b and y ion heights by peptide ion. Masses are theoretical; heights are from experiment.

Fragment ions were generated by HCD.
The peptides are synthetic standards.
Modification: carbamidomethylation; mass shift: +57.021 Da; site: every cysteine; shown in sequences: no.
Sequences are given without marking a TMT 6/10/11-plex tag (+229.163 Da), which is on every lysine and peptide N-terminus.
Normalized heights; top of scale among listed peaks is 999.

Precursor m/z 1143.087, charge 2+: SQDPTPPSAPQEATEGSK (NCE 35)
(317.202, 60) [b1]
(376.276, 70) [y1]
(445.261, 90) [b2]
(520.329, 170) [y3]
(560.288, 999) [b3]
(588.309, 10) [y9^2]
(649.372, 60) [y4]
(657.341, 40) [b4]
(715.870, 10) [y12^2]
(750.419, 90) [y5]
(758.388, 310) [b5]
(764.396, 220) [y13^2]
(821.457, 100) [y6]
(855.441, 10) [b6]
(950.499, 50) [y7]
(1039.526, 50) [b8]
(1078.558, 20) [y8]
(1110.563, 120) [b9]
(1175.611, 400) [y9]
(1246.648, 80) [y10]
(1333.680, 50) [y11]
(1335.674, 10) [b11]
(1430.732, 100) [y12]
(1464.717, 20) [b12]
(1527.785, 380) [y13]
(1535.754, 10) [b13]
(1628.833, 20) [y14]
(1725.886, 180) [y15]
(1765.844, 10) [b15]
(1840.913, 10) [y16]

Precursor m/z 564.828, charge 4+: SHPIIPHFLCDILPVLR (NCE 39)
(175.119, 170) [y1]
(227.634, 30) [b2^2]
(242.666, 150) [y4^2]
(276.161, 20) [b3^2]
(288.203, 70) [y2]
(317.202, 130) [b1]
(332.703, 120) [b4^2]
(337.869, 100) [b7^3]
(386.892, 80) [b8^3]
(387.271, 80) [y3]
(389.245, 160) [b5^2]
(424.587, 20) [b9^3]
(437.771, 70) [b6^2]
(454.261, 470) [b2]
(477.930, 20) [b10^3]
(484.324, 999) [y4]
(506.301, 370) [b7^2]
(516.273, 160) [b11^3]
(551.314, 20) [b3]
(579.835, 120) [b8^2]
(597.408, 220) [y5]
(636.377, 90) [b9^2]
(664.398, 150) [b4]
(691.884, 20) [y11^2]
(710.492, 100) [y6]
(716.392, 30) [b10^2]
(740.411, 20) [y12^2]
(773.906, 320) [b11^2]
(777.482, 400) [b5]
(825.519, 90) [y7]
(830.448, 10) [b12^2]
(874.535, 10) [b6]
(985.550, 120) [y8]
(1011.594, 20) [b7]
(1098.634, 60) [y9]
(1245.702, 30) [y10]

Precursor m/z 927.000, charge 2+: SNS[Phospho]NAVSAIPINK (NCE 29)
(317.202, 70) [b1]
(376.276, 230) [y1]
(431.245, 90) [b2]
(490.319, 180) [y2]
(598.244, 10) [b3]
(603.403, 20) [y3]
(700.456, 999) [y4]
(783.324, 60) [b5]
(813.540, 90) [y5]
(882.392, 100) [b6]
(884.577, 60) [y6]
(971.609, 150) [y7]
(1040.461, 30) [b8]
(1070.677, 40) [y8]
(1141.714, 20) [y9]
(1153.545, 120) [b9]
(1255.757, 30) [y10]

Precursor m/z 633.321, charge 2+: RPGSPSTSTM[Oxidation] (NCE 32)
(166.053, 689) [y1]
(267.101, 400) [y2]
(354.133, 90) [y3]
(362.719, 40) [b5^2]
(386.271, 340) [b1]
(406.235, 90) [b6^2]
(455.181, 60) [y4]
(456.759, 200) [b7^2]
(500.275, 420) [b8^2]
(540.346, 50) [b3]
(550.799, 999) [b9^2]
(627.378, 150) [b4]
(639.265, 210) [y6]
(811.462, 130) [b6]
(880.372, 220) [y9]
(912.510, 280) [b7]
(999.542, 310) [b8]
(1100.590, 240) [b9]

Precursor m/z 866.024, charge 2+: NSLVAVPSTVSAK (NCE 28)
(344.213, 70) [b1]
(376.276, 100) [y1]
(431.245, 100) [b2]
(447.313, 60) [y2]
(509.311, 10) [y8^2]
(534.345, 120) [y3]
(544.329, 210) [b3]
(633.413, 30) [y4]
(643.398, 280) [b4]
(714.435, 450) [b5]
(734.461, 20) [y5]
(813.503, 849) [b6]
(821.493, 20) [y6]
(918.546, 999) [y7]
(1017.614, 110) [y8]
(1088.651, 180) [y9]
(1098.636, 10) [b9]
(1187.720, 90) [y10]
(1197.704, 30) [b10]
(1387.836, 30) [y12]

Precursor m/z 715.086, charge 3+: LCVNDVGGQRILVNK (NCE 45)
(343.254, 639) [b1]
(376.276, 500) [y1]
(490.319, 490) [y2]
(503.285, 679) [b2]
(589.387, 380) [y3]
(602.353, 200) [b3]
(607.383, 80) [y9^2]
(656.917, 200) [y10^2]
(702.471, 320) [y4]
(716.396, 190) [b4]
(815.555, 100) [y5]
(831.423, 999) [b5]
(930.492, 180) [b6]
(987.513, 150) [b7]
(1044.535, 110) [b8]
(1172.593, 70) [b9]

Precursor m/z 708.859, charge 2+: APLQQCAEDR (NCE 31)
(175.119, 340) [y1]
(290.146, 220) [y2]
(301.207, 769) [b1]
(419.188, 20) [y3]
(490.226, 20) [y4]
(511.344, 80) [b3]
(558.759, 190) [y9^2]
(639.403, 110) [b4]
(650.256, 50) [y5]
(767.461, 100) [b5]
(778.315, 60) [y6]
(906.373, 80) [y7]
(927.492, 60) [b6]
(998.529, 60) [b7]
(1019.457, 40) [y8]
(1116.510, 999) [y9]
(1127.572, 180) [b8]
(1242.599, 330) [b9]

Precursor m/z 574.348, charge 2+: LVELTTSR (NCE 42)
(175.119, 909) [y1]
(262.151, 180) [y2]
(343.254, 749) [b1]
(363.199, 100) [y3]
(442.323, 420) [b2]
(464.246, 120) [y4]
(571.365, 999) [b3]
(577.330, 350) [y5]
(684.449, 350) [b4]
(706.373, 150) [y6]
(785.497, 150) [b5]
(805.441, 240) [y7]
(886.545, 30) [b6]

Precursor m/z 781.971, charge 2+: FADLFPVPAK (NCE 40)
(376.276, 340) [y1]
(377.239, 210) [b1]
(447.313, 50) [y2]
(448.276, 110) [b2]
(544.366, 999) [y3]
(563.303, 999) [b3]
(643.434, 40) [y4]
(676.387, 300) [b4]
(740.487, 180) [y5]
(823.455, 190) [b5]
(887.555, 40) [y6]
(920.508, 40) [b6]
(1000.639, 10) [y7]
(1019.576, 30) [b7]

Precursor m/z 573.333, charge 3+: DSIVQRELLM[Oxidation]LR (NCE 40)
(175.119, 779) [y1]
(288.203, 180) [y2]
(345.197, 250) [b1]
(432.229, 539) [b2]
(435.238, 30) [y3]
(464.774, 220) [b6^2]
(473.779, 30) [y7^2]
(529.296, 490) [b7^2]
(545.313, 999) [b3]
(548.323, 60) [y4]
(585.838, 579) [b8^2]
(642.380, 699) [b9^2]
(644.382, 549) [b4]
(661.407, 80) [y5]
(687.400, 50) [y11^2]
(715.897, 100) [b10^2]
(772.440, 190) [b5]
(790.449, 90) [y6]
(1057.584, 50) [b7]
(1170.668, 20) [b8]
(1283.752, 20) [b9]

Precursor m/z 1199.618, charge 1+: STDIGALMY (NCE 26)
(317.202, 50) [b1]
(418.250, 60) [b2]
(533.277, 569) [b3]
(646.361, 380) [b4]
(703.382, 230) [b5]
(774.419, 679) [b6]
(887.504, 999) [b7]
(1018.544, 829) [b8]

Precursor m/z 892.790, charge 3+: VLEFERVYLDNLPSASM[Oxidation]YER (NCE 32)
(175.119, 272) [y1]
(329.239, 182) [b1]
(478.711, 91) [y8^2]
(502.292, 91) [b6^2]
(571.365, 136) [b3]
(633.358, 45) [b8^2]
(747.414, 999) [b10^2]
(804.435, 318) [b11^2]
(847.476, 182) [b5]
(860.977, 363) [b12^2]
(953.020, 45) [b14^2]
(956.414, 136) [y8]
(1183.541, 91) [y10]